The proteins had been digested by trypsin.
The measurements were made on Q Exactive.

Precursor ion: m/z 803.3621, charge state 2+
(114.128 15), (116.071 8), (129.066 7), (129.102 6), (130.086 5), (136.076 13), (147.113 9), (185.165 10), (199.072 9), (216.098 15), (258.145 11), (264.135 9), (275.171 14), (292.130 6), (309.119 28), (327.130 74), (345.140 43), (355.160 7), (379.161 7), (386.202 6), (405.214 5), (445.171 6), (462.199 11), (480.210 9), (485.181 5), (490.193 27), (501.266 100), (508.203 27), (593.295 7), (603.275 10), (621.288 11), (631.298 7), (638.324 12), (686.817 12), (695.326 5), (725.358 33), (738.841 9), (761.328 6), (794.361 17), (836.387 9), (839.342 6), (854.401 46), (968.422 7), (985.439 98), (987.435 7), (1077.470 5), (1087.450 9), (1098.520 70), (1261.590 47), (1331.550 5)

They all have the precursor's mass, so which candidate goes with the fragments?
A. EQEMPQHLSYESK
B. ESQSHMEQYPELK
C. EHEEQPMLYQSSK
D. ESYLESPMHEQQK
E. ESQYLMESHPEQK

E. Match counts for b and y ions: 2 for A, 6 for B, 2 for C, 5 for D and 16 for E.

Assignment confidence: secure, 99%
Interpreted peaks: 129.10 -> y1-H2O, 130.09 -> y1-NH3, 136.08 -> immonium Y, 147.11 -> y1, 199.07 -> b2-H2O, 216.10 -> internal SQ, 258.15 -> y2-NH3, 264.14 -> internal QY-CO, 275.17 -> y2, 292.13 -> internal QY, 327.13 -> b3-H2O, 345.14 -> b3, 355.16 -> internal PEQ, 379.16 -> internal SQY, 386.20 -> y3-H2O, 405.21 -> internal QYL, 480.21 -> a4, 485.18 -> internal MESH, 490.19 -> b4-H2O, 501.27 -> y4, 508.20 -> b4, 593.30 -> a5, 603.28 -> b5-H2O, 621.29 -> b5, 631.30 -> y10 2+, 638.32 -> y5, 686.82 -> y11-NH3 2+, 695.33 -> y11 2+, 725.36 -> y6, 738.84 -> y12 2+, 794.36 -> precursor-H2O 2+, 836.39 -> y7-H2O, 854.40 -> y7, 985.44 -> y8, 1087.45 -> b9-H2O, 1098.52 -> y9, 1261.59 -> y10, 1331.55 -> b11